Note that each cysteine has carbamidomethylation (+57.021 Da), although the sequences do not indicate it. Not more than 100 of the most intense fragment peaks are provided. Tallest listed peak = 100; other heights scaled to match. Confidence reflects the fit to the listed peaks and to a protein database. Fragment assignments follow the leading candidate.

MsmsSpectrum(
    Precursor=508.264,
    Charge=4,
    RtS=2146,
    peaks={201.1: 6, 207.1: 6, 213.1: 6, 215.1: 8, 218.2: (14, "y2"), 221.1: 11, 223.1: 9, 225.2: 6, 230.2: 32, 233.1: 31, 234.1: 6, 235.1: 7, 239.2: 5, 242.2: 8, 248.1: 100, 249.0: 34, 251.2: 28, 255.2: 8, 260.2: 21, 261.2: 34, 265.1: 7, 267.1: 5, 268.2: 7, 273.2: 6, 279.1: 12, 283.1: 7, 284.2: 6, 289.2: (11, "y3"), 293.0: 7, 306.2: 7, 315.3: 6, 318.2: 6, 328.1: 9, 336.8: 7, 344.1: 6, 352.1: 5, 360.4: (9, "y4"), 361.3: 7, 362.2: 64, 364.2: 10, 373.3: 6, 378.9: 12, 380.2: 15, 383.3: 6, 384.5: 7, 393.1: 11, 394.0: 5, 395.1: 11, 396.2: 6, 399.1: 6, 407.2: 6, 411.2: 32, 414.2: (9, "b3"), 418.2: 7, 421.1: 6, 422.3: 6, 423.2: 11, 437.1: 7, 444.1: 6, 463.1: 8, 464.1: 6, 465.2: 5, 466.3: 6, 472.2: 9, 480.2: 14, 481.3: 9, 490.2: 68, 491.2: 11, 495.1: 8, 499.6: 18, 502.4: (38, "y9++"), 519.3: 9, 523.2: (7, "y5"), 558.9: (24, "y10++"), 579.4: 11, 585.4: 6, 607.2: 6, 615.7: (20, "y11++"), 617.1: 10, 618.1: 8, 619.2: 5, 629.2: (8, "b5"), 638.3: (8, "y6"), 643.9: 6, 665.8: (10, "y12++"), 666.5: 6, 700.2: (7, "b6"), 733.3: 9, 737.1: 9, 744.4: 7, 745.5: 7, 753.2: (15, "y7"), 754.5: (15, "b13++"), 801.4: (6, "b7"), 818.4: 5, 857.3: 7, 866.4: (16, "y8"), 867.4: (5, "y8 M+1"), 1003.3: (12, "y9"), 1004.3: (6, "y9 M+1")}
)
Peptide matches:
1. YIHTNATIIHIDDYAAAK: confident, 99%
Modifications: none; Molecular formula: C92H140N24O28; Intensity explained: 20%; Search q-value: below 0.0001; Taxon: Bacillus subtilis; Precursor neutral mass: 2029.027 Da

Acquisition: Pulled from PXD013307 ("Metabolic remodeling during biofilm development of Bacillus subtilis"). Sample species: Bacillus subtilis subsp. subtilis NCIB 3610 = ATCC 6051 = DSM 10. Conditions of this sample: strain: NCIB 3610; material: pellicle biofilm cells; time: 28 h. The peptides result from digestion with trypsin. Which fragmentation method? HCD. Low-resolution MS/MS; allow 0.5 m/z on fragment masses.